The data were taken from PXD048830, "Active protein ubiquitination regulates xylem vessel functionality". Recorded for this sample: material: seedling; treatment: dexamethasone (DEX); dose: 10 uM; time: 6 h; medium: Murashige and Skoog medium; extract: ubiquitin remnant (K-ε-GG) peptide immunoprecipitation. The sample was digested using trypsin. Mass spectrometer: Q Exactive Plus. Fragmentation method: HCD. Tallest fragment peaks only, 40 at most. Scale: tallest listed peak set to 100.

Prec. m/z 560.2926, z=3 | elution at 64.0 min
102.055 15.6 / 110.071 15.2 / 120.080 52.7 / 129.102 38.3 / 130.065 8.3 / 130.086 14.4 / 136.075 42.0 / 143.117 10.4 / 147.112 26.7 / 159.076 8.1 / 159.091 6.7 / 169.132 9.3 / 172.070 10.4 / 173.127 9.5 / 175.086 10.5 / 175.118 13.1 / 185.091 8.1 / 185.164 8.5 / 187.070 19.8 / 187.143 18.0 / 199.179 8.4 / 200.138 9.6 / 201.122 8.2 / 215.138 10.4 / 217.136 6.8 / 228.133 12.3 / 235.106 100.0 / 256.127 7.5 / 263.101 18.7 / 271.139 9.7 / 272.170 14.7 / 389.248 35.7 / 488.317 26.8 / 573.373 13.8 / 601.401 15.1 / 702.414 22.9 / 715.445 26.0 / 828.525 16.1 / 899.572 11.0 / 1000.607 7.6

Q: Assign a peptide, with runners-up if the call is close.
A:
  DFGEETTALNIVK[+114.0429]K (very high, 99%)

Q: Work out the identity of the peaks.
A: 102.055 -> imm E; 120.080 -> imm F; 129.102 -> y(1)-H2O; 130.086 -> y(1)-NH3; 147.112 -> y(1); 159.076 -> internal-GE-CO; 187.070 -> internal-GE; 200.138 -> internal-LN-CO; 228.133 -> internal-LN; 235.106 -> a(2); 263.101 -> b(2); 389.248 -> y(2); 488.317 -> y(3); 601.401 -> y(4); 715.445 -> y(5); 828.525 -> y(6); 899.572 -> y(7); 1000.607 -> y(8)